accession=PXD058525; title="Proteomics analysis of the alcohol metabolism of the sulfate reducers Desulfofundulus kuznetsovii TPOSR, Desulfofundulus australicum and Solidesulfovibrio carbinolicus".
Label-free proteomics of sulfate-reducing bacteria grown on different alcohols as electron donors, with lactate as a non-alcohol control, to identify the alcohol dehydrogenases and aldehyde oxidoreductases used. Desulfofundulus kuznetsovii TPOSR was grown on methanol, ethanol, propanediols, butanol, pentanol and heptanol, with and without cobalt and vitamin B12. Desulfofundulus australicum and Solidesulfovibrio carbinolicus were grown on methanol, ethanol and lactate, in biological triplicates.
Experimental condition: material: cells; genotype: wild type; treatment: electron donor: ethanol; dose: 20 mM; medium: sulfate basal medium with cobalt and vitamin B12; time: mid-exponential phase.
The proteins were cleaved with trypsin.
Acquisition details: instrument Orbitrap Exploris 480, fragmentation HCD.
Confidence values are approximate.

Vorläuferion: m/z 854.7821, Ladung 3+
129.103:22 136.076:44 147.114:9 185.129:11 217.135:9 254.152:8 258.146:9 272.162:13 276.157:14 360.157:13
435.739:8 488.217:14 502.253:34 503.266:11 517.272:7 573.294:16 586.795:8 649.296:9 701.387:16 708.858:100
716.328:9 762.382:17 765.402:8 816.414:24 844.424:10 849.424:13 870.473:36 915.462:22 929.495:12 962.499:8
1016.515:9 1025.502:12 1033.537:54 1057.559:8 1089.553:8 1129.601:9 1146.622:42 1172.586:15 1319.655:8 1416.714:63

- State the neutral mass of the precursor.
  Taking the proton mass 1.00728 off the m/z and then multiplying by 3 gives 2561.324 Da.

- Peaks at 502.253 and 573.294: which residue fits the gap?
  Spacing 71.041 -> alanine (A), residue mass 71.037.

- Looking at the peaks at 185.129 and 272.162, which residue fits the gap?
  The match is serine (S): gap 87.033, residue mass 87.032.

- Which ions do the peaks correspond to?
  147.11 y1, 276.16 y2, 502.25 y4, 573.29 y5, 701.39 y6, 816.41 y7, 929.50 y8, 1057.56 y9, 1172.59 y10, 586.80 y10^2, 1319.66 y11, 1416.71 y12, 708.86 y12^2, 765.40 y13^2, 1025.50 y18^2, 1089.55 y19^2, 185.13 b2, 272.16 b3, 870.47 b9, 435.74 b9^2, 1033.54 b10, 517.27 b10^2, 1146.62 b11, 129.10 y1-H2O, 258.15 y2-H2O, 254.15 b3-H2O, 1016.52 b10-NH3, 1129.60 b11-NH3, 360.16 PFD internal, 488.22 PFDQ internal, 716.33 PFDQID internal, 136.08 Y immonium

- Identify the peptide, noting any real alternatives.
  LASLKGNGEYIPFDQIDKAPEEK 99%

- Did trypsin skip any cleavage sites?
  Missed cleavage count: 2; located after K5 and K18.

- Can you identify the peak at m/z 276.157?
  The peak at m/z 276.157 is assigned to y2, which represents the last 2 residues (EK), charge 1+.

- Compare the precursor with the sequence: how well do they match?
  The error is +9.0 ppm, given a calculated m/z of 854.7744.